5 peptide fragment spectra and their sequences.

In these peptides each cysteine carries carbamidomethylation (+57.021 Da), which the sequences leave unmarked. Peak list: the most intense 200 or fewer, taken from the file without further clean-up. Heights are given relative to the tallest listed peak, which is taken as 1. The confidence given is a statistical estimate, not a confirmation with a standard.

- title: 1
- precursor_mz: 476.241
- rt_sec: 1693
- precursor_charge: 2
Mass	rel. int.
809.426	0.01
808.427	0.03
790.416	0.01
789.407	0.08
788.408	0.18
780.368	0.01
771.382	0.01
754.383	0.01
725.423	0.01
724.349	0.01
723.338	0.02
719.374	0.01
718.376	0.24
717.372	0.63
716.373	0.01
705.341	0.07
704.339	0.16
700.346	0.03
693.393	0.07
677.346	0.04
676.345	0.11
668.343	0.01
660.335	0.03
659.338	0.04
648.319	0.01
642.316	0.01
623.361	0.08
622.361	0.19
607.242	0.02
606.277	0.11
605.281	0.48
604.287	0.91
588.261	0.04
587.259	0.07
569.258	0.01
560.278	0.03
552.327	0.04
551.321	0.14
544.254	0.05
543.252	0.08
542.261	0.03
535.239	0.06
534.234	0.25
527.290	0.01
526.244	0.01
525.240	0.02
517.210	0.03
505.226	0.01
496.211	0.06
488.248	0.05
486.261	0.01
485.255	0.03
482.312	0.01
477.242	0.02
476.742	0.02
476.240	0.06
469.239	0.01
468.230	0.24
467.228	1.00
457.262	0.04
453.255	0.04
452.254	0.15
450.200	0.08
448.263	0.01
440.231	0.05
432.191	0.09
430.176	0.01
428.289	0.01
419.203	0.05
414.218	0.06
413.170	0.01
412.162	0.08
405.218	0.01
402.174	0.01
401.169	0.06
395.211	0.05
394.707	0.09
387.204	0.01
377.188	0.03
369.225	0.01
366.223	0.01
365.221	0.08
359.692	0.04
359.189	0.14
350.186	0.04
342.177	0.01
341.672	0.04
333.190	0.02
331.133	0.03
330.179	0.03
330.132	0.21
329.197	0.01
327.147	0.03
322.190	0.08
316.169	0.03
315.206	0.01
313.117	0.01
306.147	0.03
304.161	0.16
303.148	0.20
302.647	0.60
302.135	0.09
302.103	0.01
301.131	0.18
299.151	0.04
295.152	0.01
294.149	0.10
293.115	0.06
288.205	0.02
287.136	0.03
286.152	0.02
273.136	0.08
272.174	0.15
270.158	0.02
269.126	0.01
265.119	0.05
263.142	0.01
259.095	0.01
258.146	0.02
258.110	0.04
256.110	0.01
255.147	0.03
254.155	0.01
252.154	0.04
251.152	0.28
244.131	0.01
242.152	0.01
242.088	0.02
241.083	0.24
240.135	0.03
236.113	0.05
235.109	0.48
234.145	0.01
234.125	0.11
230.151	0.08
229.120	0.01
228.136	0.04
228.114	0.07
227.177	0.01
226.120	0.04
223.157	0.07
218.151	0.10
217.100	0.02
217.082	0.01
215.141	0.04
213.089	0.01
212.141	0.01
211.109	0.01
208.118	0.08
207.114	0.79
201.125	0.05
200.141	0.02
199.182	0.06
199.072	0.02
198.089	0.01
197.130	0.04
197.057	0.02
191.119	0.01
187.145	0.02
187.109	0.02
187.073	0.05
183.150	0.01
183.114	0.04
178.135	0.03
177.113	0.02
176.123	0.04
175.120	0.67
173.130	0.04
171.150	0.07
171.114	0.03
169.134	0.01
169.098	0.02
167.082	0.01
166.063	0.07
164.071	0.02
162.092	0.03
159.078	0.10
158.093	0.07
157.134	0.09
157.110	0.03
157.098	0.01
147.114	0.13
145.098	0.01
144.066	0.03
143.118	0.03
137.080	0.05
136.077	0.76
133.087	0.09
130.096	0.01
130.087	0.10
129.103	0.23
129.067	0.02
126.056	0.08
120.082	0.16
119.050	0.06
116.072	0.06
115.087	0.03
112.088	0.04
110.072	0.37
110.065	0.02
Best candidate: YALHYER - 99%
Calculated mass: 950.4610 Da
Explained intensity: 58%
Fragment assignments:
| m/z | ion |
|---|---|
| 110.072 | imm H |
| 112.088 | imm R-NH3 |
| 136.077 | imm Y |
| 137.080 | imm Y isotope |
| 157.110 | y1-H2O |
| 158.093 | y1-NH3 |
| 175.120 | y1 |
| 176.123 | y1 isotope |
| 207.114 | a2 |
| 208.118 | a2 isotope |
| 217.100 | b2-H2O |
| 223.157 | int(LH-CO) |
| 234.125 | b4-H2O++ |
| 235.109 | b2 |
| 236.113 | b2 isotope |
| 251.152 | int(LH) |
| 252.154 | int(LH) isotope |
| 265.119 | int(YE-CO) |
| 273.136 | int(HY-CO) |
| 286.152 | y2-H2O |
| 287.136 | y2-NH3 |
| 293.115 | int(YE) |
| 301.131 | int(HY) |
| 302.647 | y4++ |
| 303.148 | y4++ isotope |
| 304.161 | y2 |
| 322.190 | int(ALH) |
| 330.179 | b3-H2O |
| 350.186 | y5-H2O++ |
| 359.189 | y5++ |
| 359.692 | y5++ isotope |
| 394.707 | y6++ |
| 395.211 | y6++ isotope |
| 412.162 | int(HYE-H2O) |
| 414.218 | int(LHY) |
| 430.176 | int(HYE) |
| 450.200 | y3-NH3 |
| 457.262 | a4 |
| 467.228 | y3 |
| 468.230 | y3 isotope |
| 476.240 | parent++ |
| 476.742 | parent++ isotope |
| 477.242 | parent++ 2nd isotope |
| 485.255 | b4 |
| 486.261 | b4 isotope |
| 587.259 | y4-NH3 |
| 588.261 | y4-NH3 isotope |
| 604.287 | y4 |
| 648.319 | b5 |
| 700.346 | y5-NH3 |
| 717.372 | y5 |
| 718.376 | y5 isotope |
| 719.374 | y5 2nd isotope |
| 771.382 | y6-NH3 |
| 788.408 | y6 |
| 789.407 | y6 isotope |
| 790.416 | y6 2nd isotope |

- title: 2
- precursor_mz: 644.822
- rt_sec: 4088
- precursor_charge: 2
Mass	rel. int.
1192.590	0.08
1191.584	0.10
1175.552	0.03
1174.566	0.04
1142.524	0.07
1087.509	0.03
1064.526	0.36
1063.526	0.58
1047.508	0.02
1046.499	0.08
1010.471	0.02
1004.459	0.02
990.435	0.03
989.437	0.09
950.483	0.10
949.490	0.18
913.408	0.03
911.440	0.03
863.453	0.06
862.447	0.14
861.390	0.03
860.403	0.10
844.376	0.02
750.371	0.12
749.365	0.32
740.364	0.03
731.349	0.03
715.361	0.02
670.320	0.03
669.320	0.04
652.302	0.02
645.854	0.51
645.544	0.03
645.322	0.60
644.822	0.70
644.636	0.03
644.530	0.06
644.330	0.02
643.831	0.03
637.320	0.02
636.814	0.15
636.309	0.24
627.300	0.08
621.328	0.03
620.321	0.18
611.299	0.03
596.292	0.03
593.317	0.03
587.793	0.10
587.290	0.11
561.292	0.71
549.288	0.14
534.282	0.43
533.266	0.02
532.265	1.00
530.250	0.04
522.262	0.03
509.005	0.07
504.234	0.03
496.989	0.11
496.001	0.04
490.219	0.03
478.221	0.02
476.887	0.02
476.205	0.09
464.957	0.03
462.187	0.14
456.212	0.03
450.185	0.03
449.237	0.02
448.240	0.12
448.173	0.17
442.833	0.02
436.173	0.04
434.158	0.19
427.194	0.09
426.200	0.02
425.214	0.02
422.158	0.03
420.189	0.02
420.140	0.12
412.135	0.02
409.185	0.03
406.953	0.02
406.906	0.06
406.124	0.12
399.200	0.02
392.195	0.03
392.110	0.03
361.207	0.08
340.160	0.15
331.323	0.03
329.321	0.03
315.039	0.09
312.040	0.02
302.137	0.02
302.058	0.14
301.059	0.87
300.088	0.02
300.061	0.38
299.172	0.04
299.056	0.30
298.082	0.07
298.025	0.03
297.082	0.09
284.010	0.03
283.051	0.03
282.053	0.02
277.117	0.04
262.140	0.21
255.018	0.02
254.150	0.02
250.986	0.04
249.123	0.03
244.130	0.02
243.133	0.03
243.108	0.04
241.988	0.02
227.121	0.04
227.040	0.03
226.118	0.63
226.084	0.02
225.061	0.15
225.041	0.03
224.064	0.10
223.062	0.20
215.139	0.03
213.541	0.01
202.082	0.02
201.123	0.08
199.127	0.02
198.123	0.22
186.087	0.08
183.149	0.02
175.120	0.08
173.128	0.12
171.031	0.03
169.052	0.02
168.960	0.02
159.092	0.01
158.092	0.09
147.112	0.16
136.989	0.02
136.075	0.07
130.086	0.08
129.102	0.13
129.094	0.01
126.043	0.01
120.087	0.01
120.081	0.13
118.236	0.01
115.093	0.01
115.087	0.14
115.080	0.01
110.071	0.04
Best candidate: PQNSIEATSVDK - 99%
Calculated mass: 1287.6307 Da
Explained intensity: 50%
Fragment assignments:
| m/z | ion |
|---|---|
| 129.102 | y1-H2O |
| 130.086 | y1-NH3 |
| 147.112 | y1 |
| 173.128 | int(SI-CO) |
| 198.123 | a2 |
| 199.127 | a2 isotope |
| 201.123 | int(SI) |
| 202.082 | int(NS) |
| 215.139 | int(IE-CO) |
| 226.118 | b2 |
| 227.121 | b2 isotope |
| 243.108 | int(QN) |
| 243.133 | int(IE) |
| 244.130 | y2-H2O |
| 262.140 | y2 |
| 340.160 | b3 |
| 361.207 | y3 |
| 399.200 | a4 |
| 409.185 | b4-H2O |
| 427.194 | b4 |
| 448.240 | y4 |
| 522.262 | b5-H2O |
| 532.265 | y10++ |
| 549.288 | y5 |
| 587.290 | y11-H2O++ |
| 587.793 | y11-H2O++ isotope |
| 596.292 | y11++ |
| 620.321 | y6 |
| 621.328 | y6 isotope |
| 636.309 | parent-NH3++ |
| 636.814 | parent-NH3++ isotope |
| 637.320 | parent-NH3++ 2nd isotope |
| 644.822 | parent++ |
| 645.322 | parent++ isotope |
| 652.302 | b6-NH3 |
| 669.320 | b6 |
| 670.320 | b6 isotope |
| 731.349 | y7-H2O |
| 740.364 | b7 |
| 749.365 | y7 |
| 750.371 | y7 isotope |
| 862.447 | y8 |
| 863.453 | y8 isotope |
| 949.490 | y9 |
| 1010.471 | b10-NH3 |
| 1046.499 | y10-NH3 |
| 1047.508 | y10-NH3 isotope |
| 1063.526 | y10 |
| 1064.526 | y10 isotope |
| 1142.524 | b11 |
| 1174.566 | y11-NH3 |
| 1191.584 | y11 |
| 1192.590 | y11 isotope |

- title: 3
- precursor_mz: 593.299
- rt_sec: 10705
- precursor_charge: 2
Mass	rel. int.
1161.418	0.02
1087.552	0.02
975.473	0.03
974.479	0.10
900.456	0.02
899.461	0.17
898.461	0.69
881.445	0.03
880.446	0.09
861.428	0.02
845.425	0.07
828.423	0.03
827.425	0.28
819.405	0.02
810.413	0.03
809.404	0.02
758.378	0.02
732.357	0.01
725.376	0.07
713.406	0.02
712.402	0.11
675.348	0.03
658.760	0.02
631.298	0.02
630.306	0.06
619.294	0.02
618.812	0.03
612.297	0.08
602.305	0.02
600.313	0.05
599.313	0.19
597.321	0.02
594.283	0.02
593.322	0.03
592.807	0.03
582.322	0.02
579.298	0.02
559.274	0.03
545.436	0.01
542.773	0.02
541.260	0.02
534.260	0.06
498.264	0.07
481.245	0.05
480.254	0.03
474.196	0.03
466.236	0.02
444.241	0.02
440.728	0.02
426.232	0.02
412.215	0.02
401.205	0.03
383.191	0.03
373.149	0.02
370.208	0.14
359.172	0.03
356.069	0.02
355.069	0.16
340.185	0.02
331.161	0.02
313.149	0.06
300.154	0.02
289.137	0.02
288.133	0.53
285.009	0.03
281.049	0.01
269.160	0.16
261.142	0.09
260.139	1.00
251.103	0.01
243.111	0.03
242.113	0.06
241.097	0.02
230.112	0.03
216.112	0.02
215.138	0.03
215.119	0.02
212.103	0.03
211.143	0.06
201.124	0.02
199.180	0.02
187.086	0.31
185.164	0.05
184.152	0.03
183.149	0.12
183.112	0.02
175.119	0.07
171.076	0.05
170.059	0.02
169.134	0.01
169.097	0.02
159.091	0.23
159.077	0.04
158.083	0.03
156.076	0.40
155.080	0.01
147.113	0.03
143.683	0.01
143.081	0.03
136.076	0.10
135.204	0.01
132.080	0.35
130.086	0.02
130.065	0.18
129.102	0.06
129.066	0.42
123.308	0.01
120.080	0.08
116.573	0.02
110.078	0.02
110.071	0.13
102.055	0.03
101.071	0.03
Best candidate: TWADLTQTLH - 99%
Calculated mass: 1184.5826 Da
Explained intensity: 57%
Fragment assignments:
| m/z | ion |
|---|---|
| 101.071 | imm Q |
| 110.071 | imm H |
| 156.076 | y1 |
| 159.091 | imm W |
| 212.103 | int(TQ-H2O) |
| 215.138 | int(LT) |
| 230.112 | int(TQ) |
| 260.139 | a2 |
| 261.142 | a2 isotope |
| 269.160 | y2 |
| 288.133 | b2 |
| 289.137 | b2 isotope |
| 300.154 | int(ADL) |
| 313.149 | int(TQT-H2O) |
| 331.161 | int(TQT) |
| 359.172 | b3 |
| 370.208 | y3 |
| 373.149 | int(WAD) |
| 401.205 | int(ADLT) |
| 440.728 | y8-H2O++ |
| 444.241 | int(LTQT) |
| 474.196 | b4 |
| 480.254 | y4-H2O |
| 498.264 | y4 |
| 534.260 | y9-NH3++ |
| 542.773 | y9++ |
| 599.313 | y5 |
| 600.313 | y5 isotope |
| 712.402 | y6 |
| 713.406 | y6 isotope |
| 827.425 | y7 |
| 828.423 | y7 isotope |
| 880.446 | y8-H2O |
| 881.445 | y8-H2O isotope |
| 898.461 | y8 |
| 899.461 | y8 isotope |

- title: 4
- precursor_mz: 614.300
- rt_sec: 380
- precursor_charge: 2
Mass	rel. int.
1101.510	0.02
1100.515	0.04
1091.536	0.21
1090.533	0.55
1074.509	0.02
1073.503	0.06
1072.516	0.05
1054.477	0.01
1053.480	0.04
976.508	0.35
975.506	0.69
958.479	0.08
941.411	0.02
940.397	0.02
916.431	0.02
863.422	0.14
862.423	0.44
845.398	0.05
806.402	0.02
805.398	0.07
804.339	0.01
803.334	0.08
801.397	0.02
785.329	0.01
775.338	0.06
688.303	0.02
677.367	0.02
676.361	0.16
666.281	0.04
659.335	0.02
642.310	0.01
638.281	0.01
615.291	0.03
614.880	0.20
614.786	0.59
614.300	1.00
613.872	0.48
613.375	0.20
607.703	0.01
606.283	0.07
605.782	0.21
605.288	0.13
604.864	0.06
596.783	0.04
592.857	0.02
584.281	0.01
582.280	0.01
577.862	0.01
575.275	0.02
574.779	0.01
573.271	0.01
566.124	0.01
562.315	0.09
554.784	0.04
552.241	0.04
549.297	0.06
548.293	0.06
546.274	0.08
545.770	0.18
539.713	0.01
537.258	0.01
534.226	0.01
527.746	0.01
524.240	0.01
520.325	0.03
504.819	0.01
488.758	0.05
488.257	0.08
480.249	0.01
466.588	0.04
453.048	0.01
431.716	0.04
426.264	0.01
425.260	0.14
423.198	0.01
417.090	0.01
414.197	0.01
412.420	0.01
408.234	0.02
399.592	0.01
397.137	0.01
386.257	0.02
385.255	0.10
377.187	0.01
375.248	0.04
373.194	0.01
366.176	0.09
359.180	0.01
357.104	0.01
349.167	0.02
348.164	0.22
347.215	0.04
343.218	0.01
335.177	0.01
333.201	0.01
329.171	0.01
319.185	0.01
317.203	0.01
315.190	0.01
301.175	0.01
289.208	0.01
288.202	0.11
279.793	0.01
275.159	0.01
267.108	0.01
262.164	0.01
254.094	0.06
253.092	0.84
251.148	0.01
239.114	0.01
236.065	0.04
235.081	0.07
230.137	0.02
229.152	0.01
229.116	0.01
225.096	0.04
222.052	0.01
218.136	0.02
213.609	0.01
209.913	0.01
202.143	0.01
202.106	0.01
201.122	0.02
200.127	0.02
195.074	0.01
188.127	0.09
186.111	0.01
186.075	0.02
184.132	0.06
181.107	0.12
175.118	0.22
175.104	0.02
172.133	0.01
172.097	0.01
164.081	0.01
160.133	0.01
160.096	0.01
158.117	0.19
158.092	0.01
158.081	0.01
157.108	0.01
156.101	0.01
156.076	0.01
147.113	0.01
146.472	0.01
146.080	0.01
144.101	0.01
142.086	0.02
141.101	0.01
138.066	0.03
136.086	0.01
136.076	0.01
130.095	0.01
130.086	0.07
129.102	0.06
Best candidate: HDLGENHHLR - 99%
Calculated mass: 1226.5905 Da
Explained intensity: 66%
Fragment assignments:
| m/z | ion |
|---|---|
| 157.108 | y1-H2O |
| 158.092 | y1-NH3 |
| 175.118 | y1 |
| 201.122 | int(DL-CO) |
| 225.096 | a2 |
| 229.116 | int(DL) |
| 235.081 | b2-H2O |
| 251.148 | int(HL) |
| 253.092 | b2 |
| 254.094 | b2 isotope |
| 288.202 | y2 |
| 289.208 | y2 isotope |
| 348.164 | b3-H2O |
| 349.167 | b3-H2O isotope |
| 366.176 | b3 |
| 408.234 | y3-NH3 |
| 414.197 | int(LGEN) |
| 423.198 | b4 |
| 425.260 | y3 |
| 426.264 | y3 isotope |
| 431.716 | y7++ |
| 488.257 | y8++ |
| 488.758 | y8++ isotope |
| 524.240 | a5 |
| 534.226 | b5-H2O |
| 537.258 | y9-NH3++ |
| 545.770 | y9++ |
| 546.274 | y9++ isotope |
| 552.241 | b5 |
| 562.315 | y4 |
| 605.288 | parent-H2O++ |
| 605.782 | parent-NH3++ |
| 606.283 | parent-NH3++ isotope |
| 614.300 | parent++ |
| 638.281 | a6 |
| 659.335 | y5-NH3 |
| 666.281 | b6 |
| 676.361 | y5 |
| 677.367 | y5 isotope |
| 785.329 | b7-H2O |
| 803.334 | b7 |
| 804.339 | b7 isotope |
| 805.398 | y6 |
| 806.402 | y6 isotope |
| 845.398 | y7-NH3 |
| 862.423 | y7 |
| 863.422 | y7 isotope |
| 940.397 | b8 |
| 958.479 | y8-NH3 |
| 975.506 | y8 |
| 976.508 | y8 isotope |
| 1053.480 | b9 |
| 1054.477 | b9 isotope |
| 1072.516 | y9-H2O |
| 1073.503 | y9-NH3 |
| 1074.509 | y9-NH3 isotope |
| 1090.533 | y9 |
| 1091.536 | y9 isotope |

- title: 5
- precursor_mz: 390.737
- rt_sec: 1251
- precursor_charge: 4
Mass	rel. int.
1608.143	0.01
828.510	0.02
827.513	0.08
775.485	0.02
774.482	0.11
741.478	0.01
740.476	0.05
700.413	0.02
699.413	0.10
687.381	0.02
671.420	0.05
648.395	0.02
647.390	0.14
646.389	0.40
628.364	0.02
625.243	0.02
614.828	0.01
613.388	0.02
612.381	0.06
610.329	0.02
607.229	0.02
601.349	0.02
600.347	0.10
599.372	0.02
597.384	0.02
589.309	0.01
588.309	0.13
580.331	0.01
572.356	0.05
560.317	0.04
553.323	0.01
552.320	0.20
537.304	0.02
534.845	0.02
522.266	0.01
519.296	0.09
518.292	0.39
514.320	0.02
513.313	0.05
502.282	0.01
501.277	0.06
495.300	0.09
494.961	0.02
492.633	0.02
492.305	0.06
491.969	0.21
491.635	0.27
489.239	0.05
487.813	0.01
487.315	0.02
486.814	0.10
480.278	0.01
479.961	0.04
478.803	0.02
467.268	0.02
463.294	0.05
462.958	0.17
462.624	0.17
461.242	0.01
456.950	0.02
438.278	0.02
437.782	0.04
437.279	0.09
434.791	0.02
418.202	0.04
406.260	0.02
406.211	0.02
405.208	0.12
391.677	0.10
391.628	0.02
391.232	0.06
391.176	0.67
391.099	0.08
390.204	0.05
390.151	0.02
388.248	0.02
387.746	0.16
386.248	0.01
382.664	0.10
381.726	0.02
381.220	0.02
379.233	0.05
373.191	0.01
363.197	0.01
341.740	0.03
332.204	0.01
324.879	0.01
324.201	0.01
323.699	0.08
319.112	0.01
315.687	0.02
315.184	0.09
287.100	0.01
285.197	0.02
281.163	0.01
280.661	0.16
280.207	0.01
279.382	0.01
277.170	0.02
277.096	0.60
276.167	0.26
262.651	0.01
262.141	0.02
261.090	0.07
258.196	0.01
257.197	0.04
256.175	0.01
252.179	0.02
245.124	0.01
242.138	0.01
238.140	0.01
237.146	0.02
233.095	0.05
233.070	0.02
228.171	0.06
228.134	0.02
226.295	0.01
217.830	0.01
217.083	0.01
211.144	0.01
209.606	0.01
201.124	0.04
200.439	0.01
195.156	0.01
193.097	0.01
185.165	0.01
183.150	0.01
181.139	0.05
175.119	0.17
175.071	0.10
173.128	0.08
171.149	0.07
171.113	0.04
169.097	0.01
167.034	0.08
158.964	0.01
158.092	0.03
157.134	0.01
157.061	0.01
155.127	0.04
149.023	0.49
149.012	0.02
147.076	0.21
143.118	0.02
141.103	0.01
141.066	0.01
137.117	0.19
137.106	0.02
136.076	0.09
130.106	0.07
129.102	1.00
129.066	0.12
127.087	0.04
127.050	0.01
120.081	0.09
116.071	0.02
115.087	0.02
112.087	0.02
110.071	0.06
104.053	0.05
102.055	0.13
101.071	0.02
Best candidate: SSSRAVVVKKIETR - 99%
Calculated mass: 1558.9155 Da
Explained intensity: 39%
Fragment assignments:
| m/z | ion |
|---|---|
| 102.055 | imm E |
| 112.087 | imm R-NH3 |
| 147.076 | a2 |
| 157.061 | b2-H2O |
| 158.092 | y1-NH3 |
| 175.071 | b2 |
| 175.119 | y1 |
| 209.606 | b4++ |
| 245.124 | b5++ |
| 276.167 | y2 |
| 277.170 | y2 isotope |
| 315.184 | y5-NH3++ |
| 315.687 | y5-NH3++ isotope |
| 323.699 | y5++ |
| 324.201 | y5++ isotope |
| 324.879 | y8+++ |
| 379.233 | y6-NH3++ |
| 387.746 | y6++ |
| 388.248 | y6++ isotope |
| 405.208 | y3 |
| 406.211 | y3 isotope |
| 418.202 | b4 |
| 437.279 | y7++ |
| 437.782 | y7++ isotope |
| 462.624 | y12+++ |
| 462.958 | y12+++ isotope |
| 463.294 | y12+++ 2nd isotope |
| 486.814 | y8++ |
| 487.315 | y8++ isotope |
| 487.813 | y8++ 2nd isotope |
| 489.239 | b5 |
| 491.635 | y13+++ |
| 491.969 | y13+++ isotope |
| 492.305 | y13+++ 2nd isotope |
| 513.313 | b10-NH3++ |
| 518.292 | y4 |
| 519.296 | y4 isotope |
| 560.317 | a6 |
| 588.309 | b6 |
| 589.309 | b6 isotope |
| 646.389 | y5 |
| 647.390 | y5 isotope |
| 648.395 | y5 2nd isotope |
| 687.381 | b7 |
| 774.482 | y6 |
| 775.485 | y6 isotope |

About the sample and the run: The specimen is from Homo sapiens. These are HCD spectra.